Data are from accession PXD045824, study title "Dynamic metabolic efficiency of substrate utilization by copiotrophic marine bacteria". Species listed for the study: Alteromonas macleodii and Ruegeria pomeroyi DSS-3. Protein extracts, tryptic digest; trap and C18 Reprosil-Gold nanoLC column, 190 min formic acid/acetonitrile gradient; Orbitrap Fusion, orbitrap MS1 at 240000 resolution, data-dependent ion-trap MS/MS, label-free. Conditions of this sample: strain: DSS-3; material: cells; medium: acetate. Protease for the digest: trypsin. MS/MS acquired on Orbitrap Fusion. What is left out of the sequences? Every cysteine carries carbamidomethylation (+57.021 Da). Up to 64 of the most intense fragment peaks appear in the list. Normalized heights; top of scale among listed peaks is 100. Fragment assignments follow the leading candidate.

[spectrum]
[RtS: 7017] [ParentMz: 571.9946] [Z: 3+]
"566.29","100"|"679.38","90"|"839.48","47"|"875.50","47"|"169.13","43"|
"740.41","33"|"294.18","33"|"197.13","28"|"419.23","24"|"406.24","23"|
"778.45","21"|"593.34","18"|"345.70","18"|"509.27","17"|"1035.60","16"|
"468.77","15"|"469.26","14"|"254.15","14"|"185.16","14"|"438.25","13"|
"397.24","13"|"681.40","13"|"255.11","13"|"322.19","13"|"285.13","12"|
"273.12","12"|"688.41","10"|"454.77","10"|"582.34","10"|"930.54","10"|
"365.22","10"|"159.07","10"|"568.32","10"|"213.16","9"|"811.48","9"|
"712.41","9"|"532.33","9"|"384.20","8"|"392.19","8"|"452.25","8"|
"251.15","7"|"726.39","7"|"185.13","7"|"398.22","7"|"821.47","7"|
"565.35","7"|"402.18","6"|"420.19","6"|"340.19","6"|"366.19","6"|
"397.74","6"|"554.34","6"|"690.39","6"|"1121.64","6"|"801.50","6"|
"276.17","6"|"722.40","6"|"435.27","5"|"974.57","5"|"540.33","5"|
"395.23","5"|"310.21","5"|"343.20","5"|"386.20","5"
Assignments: 294.18 = y2 +FK; 365.22 = y3 +A; 452.25 = y4 +S; 509.27 = y5 +G; 566.29 = y6 +G; 679.38 = y7 +L; 340.19 = y7++; 778.45 = y8 +V; 875.50 = y9 +P; 438.25 = y9++; 974.57 = y10 +V; 1121.64 = y11 +F; 159.07 = b2 +GT; 343.20 = b4 +LA; 593.34 = b6 +LH; 740.41 = b7 +F; 839.48 = b8 +V; 468.77 = b9++ +P; 1035.60 = b10 +V; 276.17 = y2-H2O; 254.15 = b3-H2O; 722.40 = b7-H2O; 821.47 = b8-H2O; 565.35 = a6; 712.41 = a7; 811.48 = a8; 169.13 = internal VP-CO; 185.13 = internal LA; 185.16 = internal VL-CO; 197.13 = internal VP; 213.16 = internal VL; 251.15 = internal LH; 273.12 = internal GGSA; 285.13 = internal HF; 310.21 = internal PVL; 322.19 = internal ALH; 384.20 = internal HFV; 398.22 = internal LHF; 435.27 = internal LALH; 469.26 = internal ALHF
Proposed peptide: GTLALHFVPVLGGSAFK - 99%
PTMs: none; Molecular formula: C82H128N20O20; Monoisotopic mass: 1712.9614 Da; Precursor mass error: +0.3 ppm; Share of listed intensity explained: 76%; Bonds covered: 12 of 16; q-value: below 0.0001; Organism: Ruegeria pomeroyi; Neutral mass: 1712.962 Da; Order not fixed by the main ion series: G1-T2, L3-A4, L5-H6, F16-K17